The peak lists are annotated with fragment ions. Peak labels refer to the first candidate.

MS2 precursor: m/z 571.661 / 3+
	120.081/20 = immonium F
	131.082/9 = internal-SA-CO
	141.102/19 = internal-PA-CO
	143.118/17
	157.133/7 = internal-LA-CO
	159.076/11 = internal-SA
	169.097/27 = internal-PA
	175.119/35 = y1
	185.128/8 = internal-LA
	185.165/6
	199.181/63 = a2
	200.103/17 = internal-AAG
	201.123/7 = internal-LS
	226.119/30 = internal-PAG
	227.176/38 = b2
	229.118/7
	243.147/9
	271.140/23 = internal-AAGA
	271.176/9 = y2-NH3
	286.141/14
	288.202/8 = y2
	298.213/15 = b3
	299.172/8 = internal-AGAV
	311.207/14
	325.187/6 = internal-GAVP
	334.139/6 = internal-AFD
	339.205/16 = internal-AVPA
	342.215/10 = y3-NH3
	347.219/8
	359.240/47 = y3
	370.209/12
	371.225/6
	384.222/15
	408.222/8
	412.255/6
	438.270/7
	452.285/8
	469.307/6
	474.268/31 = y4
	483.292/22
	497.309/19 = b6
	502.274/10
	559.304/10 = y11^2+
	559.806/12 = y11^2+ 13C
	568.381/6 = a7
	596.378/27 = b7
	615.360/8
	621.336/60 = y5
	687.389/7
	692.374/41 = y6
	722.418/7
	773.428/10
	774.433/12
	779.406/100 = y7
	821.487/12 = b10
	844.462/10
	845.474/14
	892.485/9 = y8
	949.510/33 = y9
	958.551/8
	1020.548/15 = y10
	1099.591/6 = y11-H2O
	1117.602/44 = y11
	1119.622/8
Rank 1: LLAAGAVPAGLSAFDALR (confidence 0.99)
Mods: none
Theoretical neutral mass: 1711.9621 Da
Cleavages seen: 14 of 17
Protein's organism: Frankia alni
Observed mass: 1711.961 Da
Probable co-eluting peptide: LDGIPASVLASALQQAR/3 at m/z 570.66, with b2 229.118, b3 286.141, y4 502.274, y5 615.360, y7 773.428, y8 844.462

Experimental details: The sample comes from Frankia alni ACN14a. Sample conditions: strain: ACN14a. The proteins were cleaved with trypsin. Spectra from Q Exactive.